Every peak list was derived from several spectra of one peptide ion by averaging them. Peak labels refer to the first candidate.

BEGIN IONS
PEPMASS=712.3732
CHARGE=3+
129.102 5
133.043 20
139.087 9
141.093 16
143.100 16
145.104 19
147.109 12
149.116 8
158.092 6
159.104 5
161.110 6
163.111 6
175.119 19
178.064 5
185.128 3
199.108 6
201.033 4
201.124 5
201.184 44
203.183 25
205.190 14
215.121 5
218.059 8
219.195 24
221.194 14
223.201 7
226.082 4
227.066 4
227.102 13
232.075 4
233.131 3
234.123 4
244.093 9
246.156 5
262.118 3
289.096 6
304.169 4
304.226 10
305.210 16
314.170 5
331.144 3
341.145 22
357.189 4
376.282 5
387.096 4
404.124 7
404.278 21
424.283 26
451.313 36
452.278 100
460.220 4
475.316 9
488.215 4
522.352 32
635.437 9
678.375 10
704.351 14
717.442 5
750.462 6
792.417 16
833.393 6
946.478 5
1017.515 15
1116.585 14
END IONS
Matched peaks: 451.31 = y1 +K(+304.21), 522.35 = y2 +A, 635.44 = y3 +L, 750.46 = y4 +D, 452.28 = b1 +(+304.21)-F, 678.38 = b3 +PE, 792.42 = b4 +N, 424.28 = a1, 341.15 = internal PEN, 404.12 = internal C(+57.02)QD, 488.22 = internal PENF, 133.04 = immonium C(cam), 305.21 = tag ion
Ranking:
1. (+304.21)-FPENFTGC(+57.02)QDLAK(+304.21) - 0.99
Formula: C81[13C]14H147N23[15N]2O28S | Calculated monoisotopic mass: 2134.0978 Da | Matched intensity: 39% | Source protein: Photosystem I reaction center subunit N, chloroplastic (PSAN, P49107) | Protein positions: 128-140 | Protein's organism: Arabidopsis thaliana | Residues whose order the peaks leave open: P2-E3, F5-Q9

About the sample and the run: Species: Arabidopsis thaliana. How were the ions fragmented? By HCD.